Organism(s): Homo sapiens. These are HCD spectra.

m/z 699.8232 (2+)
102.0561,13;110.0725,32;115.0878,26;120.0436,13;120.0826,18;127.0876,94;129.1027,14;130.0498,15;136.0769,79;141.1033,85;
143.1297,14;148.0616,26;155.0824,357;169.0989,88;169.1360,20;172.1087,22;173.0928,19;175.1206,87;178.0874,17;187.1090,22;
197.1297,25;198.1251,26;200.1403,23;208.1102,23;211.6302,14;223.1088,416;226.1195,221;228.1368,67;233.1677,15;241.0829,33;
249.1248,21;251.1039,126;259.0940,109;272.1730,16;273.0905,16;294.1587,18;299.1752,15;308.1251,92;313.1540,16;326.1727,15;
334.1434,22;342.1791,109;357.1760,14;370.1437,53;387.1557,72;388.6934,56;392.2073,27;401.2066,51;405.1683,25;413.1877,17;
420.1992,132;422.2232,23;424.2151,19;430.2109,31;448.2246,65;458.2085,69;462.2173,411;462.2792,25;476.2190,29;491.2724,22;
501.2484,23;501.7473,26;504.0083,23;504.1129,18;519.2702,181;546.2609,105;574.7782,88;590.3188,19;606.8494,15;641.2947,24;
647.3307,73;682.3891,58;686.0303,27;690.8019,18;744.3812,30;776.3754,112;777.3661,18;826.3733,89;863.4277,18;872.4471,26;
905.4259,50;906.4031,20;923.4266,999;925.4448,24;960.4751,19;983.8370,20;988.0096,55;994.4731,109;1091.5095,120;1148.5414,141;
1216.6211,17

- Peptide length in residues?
  14 residues long.

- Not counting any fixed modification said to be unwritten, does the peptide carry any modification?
  No, none to report.

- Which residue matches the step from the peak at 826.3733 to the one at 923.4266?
  The gap comes to 97.0533. The residue that fits is proline (P), residue mass 97.0528.

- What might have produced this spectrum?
  SYGPAPGAGHVQEE, probability 0.99

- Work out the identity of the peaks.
    102.0561 imm. E
  110.0725 imm. H
  127.0876 internal GP-CO
  130.0498 y1-H2O
  136.0769 imm. Y
  141.1033 internal PA-CO
  148.0616 y1
  155.0824 internal GP
  169.0989 internal PA
  200.1403 internal VQ-CO
  223.1088 a2
  226.1195 internal GPA
  228.1368 internal VQ
  251.1039 b2
  259.0940 y2-H2O
  294.1587 internal GHV
  308.1251 b3
  357.1760 internal VQE
  387.1557 y3-H2O
  405.1683 y3
  420.1992 internal PGAGH
  448.2246 a5
  458.2085 b5-H2O
  462.2173 y9^2
  476.2190 b5
  519.2702 internal PGAGHV
  546.2609 y11^2
  574.7782 y12^2
  641.2947 y5
  826.3733 y8
  905.4259 y9-H2O
  906.4031 y9-NH3
  923.4266 y9
  994.4731 b11
  1091.5095 y11
  1148.5414 y12